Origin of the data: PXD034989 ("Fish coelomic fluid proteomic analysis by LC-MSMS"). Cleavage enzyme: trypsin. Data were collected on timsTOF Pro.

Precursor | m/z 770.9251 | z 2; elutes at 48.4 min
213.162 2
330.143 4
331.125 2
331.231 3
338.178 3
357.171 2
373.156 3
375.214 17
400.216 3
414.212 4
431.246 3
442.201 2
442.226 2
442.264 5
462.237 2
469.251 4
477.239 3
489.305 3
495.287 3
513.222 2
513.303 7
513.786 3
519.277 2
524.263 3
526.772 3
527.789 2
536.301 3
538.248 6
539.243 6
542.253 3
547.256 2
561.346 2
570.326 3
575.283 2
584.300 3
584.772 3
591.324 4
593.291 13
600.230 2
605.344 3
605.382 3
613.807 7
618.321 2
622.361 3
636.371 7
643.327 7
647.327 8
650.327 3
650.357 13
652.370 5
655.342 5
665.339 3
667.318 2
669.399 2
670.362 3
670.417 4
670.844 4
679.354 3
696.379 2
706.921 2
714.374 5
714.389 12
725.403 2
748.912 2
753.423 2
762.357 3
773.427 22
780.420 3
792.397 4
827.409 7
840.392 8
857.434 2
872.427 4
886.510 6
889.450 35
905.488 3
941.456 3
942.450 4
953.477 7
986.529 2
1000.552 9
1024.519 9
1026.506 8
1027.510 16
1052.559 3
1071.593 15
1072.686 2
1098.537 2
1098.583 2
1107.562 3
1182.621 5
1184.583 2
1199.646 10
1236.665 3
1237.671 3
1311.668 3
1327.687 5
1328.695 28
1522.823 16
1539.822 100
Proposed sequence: LVEQANLHFIATGK (highly likely) / LVEQANIHFIATGK (less likely)
The sequence fits with Ile and with Leu.
Modified residues: none | Formula: C70H113N19O20 | Monoisotopic mass: 1539.8409 Da | Error: -3.4 ppm | Matched intensity: 25% | Backbone bonds with an ion: 10 of 13 | Observed mass: 1539.836 Da
Labelled peaks (top candidate):
y_12+: 1328.695
y_7+: 773.427
y_10+: 1071.593
y_13++: 714.389
y_11+: 1199.646
y_9+: 1000.552
y_6+: 636.371
y_8+: 886.510
b_6+: 655.342
y_11-NH3+: 1182.621
y_11-H2O++: 591.324
y_10++: 536.301
b_11+ isotope: 1237.671
b_9+: 1052.559
y_12-NH3+: 1311.668
b_9++: 526.772
b_5-NH3+: 524.263
b_8+: 905.488
b_11+: 1236.665
y_5+: 489.305
b_2+: 213.162
y_10-NH3++: 527.789